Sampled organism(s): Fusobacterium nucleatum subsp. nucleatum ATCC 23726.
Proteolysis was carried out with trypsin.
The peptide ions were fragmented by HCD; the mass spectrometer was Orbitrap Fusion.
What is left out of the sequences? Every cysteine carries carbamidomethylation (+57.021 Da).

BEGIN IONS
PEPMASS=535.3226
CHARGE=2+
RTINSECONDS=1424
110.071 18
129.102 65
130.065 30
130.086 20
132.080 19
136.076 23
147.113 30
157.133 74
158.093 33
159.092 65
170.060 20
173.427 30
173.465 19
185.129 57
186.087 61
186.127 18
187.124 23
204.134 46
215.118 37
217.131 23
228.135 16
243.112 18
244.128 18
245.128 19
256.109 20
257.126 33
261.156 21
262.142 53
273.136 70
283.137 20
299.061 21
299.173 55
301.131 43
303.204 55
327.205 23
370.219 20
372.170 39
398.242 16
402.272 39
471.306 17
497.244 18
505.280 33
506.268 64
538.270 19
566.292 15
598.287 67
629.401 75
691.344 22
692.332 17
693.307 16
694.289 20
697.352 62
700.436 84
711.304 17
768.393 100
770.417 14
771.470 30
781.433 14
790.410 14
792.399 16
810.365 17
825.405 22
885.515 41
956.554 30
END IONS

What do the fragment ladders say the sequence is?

The precursor m/z of 535.3226 at charge 2+ translates to a neutral mass of 1068.631 Da.

y series (read from the C-terminus; start 19.018, water plus a proton):
y1 147.113: +128.095 = K
y2 204.134: +57.021 = G
y3 303.204: +99.070 = V
y4 402.272: +99.068 = V
y? 629.401: +227.129 = perhaps A + R, or L/I + N, or Q + V (order unknown)
y? 700.436: +71.035 = A
y? 771.470: +71.034 = A
y? 885.515: +114.045 = N
y? 956.554: +71.039 = A
Beyond the last y ion, up to the whole peptide (MH+): 113.08 = L/I

Here is the b series, read from the N-terminus and starting from a proton (1.007):
b2 185.129: +184.122 = perhaps A + L/I (order unknown)
b3 299.173: +114.044 = N

Sequence with mass gaps: LANAA<227.129>VVGK. Each L may be isoleucine.

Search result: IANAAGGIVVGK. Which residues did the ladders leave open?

227.129 Da is GGI, whose residues add up to 227.127.
Its calculated mass is 1068.629 Da, and the precursor gives 1068.631.

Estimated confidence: confident
Peak assignments: 700.436 y8; 629.401 y7; 157.133 a2; 129.102 y1-H2O; 186.087 internal AGG; 185.129 b2; 299.173 b3; 303.204 y3; 204.134 y2; 885.515 y10; 402.272 y4; 257.126 internal ANA; 771.470 y9; 147.113 y1; 956.554 y11; 327.205 internal GGIV; 130.086 y1-NH3; 538.270 b7-NH3; 228.135 internal GGI